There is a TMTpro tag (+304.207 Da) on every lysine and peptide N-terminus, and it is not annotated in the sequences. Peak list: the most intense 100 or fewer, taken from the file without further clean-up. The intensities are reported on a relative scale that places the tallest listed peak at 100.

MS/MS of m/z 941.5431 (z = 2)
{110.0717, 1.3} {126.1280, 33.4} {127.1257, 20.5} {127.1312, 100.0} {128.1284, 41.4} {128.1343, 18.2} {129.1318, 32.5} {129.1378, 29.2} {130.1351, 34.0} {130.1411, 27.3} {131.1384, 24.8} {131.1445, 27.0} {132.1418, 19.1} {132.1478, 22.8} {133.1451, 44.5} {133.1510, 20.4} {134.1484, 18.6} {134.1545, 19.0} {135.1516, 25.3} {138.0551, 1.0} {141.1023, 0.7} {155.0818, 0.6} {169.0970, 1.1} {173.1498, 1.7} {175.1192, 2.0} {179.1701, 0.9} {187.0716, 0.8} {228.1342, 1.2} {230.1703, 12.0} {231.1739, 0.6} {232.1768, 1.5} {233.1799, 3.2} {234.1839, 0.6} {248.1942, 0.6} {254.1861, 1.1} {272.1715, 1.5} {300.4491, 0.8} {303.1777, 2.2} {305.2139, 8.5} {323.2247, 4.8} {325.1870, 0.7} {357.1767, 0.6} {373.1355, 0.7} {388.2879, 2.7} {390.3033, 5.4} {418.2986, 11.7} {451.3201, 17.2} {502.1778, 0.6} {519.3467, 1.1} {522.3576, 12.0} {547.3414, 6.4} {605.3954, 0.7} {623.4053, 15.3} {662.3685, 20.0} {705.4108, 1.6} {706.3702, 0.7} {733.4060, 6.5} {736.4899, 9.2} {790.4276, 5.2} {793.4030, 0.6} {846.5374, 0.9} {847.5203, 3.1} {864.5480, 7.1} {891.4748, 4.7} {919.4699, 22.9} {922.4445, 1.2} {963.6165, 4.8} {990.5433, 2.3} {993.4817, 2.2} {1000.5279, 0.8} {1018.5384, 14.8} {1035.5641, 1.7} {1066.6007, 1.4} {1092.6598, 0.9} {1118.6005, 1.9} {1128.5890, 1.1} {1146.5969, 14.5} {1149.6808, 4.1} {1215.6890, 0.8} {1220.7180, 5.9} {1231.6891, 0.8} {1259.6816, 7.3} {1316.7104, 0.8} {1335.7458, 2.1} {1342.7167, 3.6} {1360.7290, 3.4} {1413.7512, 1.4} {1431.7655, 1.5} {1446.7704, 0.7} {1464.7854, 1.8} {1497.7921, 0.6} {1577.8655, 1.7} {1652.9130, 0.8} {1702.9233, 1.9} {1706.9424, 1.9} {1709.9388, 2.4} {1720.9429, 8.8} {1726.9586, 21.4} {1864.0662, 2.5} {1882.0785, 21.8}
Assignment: LEDAGEVQLTAK
Posterior probability: 0.99
Modified residues: only the fixed ones
Elemental formula: C70[13C]14H142N16[15N]4O27
Precursor mass error: +0.6 ppm
Backbone bonds with an ion: 11 of 11
From protein: Titin (TTN, Q8WZ42)
Organism: Homo sapiens
Measured neutral mass: 1881.072 Da
Residues the ladder does not order: none
Assignments: tag reporter (126.1280), tag reporter (127.1257), tag reporter (127.1312), tag reporter (128.1284), tag reporter (128.1343), tag reporter (129.1318), tag reporter (129.1378), tag reporter (130.1351), tag reporter (130.1411), tag reporter (131.1384), tag reporter (131.1445), tag reporter (132.1418), tag reporter (132.1478), tag reporter (133.1451), tag reporter (133.1510), tag reporter (134.1484), tag reporter (134.1545), tag reporter (135.1516), internal DA (187.0716), internal VQ (228.1342), cleaved tag (305.2139), internal EVQ (357.1767), internal EDAG (373.1355), a(1) (390.3033), b(1) (418.2986), y(1) (451.3201), a(2) (519.3467), y(2) (522.3576), b(2) (547.3414), y(3)-H2O (605.3954), y(3) (623.4053), b(3) (662.3685), a(4) (705.4108), b(4) (733.4060), y(4) (736.4899), b(5) (790.4276), y(5)-H2O (846.5374), y(5)-NH3 (847.5203), y(5) (864.5480), a(6) (891.4748), b(6) (919.4699), y(6) (963.6165), a(7) (990.5433), b(7)-H2O (1000.5279), b(7) (1018.5384), y(7) (1092.6598), a(8) (1118.6005), b(8)-H2O (1128.5890), b(8) (1146.5969), y(8) (1149.6808), y(9) (1220.7180), a(9) (1231.6891), b(9) (1259.6816), y(10) (1335.7458), b(10)-H2O (1342.7167), b(10) (1360.7290), b(11)-H2O (1413.7512), b(11) (1431.7655), y(11)-H2O (1446.7704), y(11) (1464.7854), prec (1882.0785)

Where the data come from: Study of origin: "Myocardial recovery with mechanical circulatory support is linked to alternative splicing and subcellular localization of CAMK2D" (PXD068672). The sample derives from Homo sapiens. Conditions of this sample: material: left ventricular myocardium. Digestion enzyme: trypsin. MS instrument: Q Exactive HF-X. Note that fragments of known charge are reported as if singly charged.